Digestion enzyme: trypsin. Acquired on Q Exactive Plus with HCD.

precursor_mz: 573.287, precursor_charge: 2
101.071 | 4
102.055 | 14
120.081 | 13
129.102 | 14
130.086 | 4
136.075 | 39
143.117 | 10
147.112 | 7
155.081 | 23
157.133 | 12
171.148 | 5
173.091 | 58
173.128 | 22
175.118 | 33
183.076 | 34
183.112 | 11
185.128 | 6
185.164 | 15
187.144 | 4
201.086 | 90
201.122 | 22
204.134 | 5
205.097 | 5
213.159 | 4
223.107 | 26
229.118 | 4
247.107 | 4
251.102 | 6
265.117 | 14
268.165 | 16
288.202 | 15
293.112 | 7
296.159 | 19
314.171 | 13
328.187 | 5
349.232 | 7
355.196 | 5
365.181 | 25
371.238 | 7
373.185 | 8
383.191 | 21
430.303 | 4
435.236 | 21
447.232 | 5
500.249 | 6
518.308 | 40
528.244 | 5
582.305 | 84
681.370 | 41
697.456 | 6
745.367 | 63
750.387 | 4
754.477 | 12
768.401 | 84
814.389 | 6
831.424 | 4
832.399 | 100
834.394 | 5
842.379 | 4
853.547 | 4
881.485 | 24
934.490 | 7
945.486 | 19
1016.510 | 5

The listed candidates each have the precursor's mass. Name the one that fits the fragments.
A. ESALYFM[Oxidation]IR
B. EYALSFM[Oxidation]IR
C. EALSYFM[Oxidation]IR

Pick C, EALSYFM[Oxidation]IR. b and y ions with a match: 7 for A, 6 for B and 11 for C.

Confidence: 99%
Explained peaks:
- y1 +R, 175.118
- y2 +I, 288.202
- y3 +M[Oxidation], 435.236
- y4 +F, 582.305
- y5 +Y, 745.367
- y5^2+, 373.185
- y6 +S, 832.399
- y7 +L, 945.486
- y8 +A, 1016.510
- b2 +EA, 201.086
- b3 +L, 314.171
- y3-CH4SO, 371.238
- y4-CH4SO, 518.308
- y5-CH4SO, 681.370
- y6-CH4SO, 768.401
- y6-H2O, 814.389
- y7-CH4SO, 881.485
- y8-NH3^2+, 500.249
- b2-H2O, 183.076
- b3-H2O, 296.159
- b4-H2O, 383.191
- a1, 102.055
- a2, 173.091
- internal AL-CO, 157.133
- internal LS-CO, 173.128
- internal LS-H2O, 183.112
- internal AL, 185.128
- internal LS, 201.122
- internal SY-CO, 223.107
- internal SY, 251.102
- immonium F, 120.081
- immonium Y, 136.075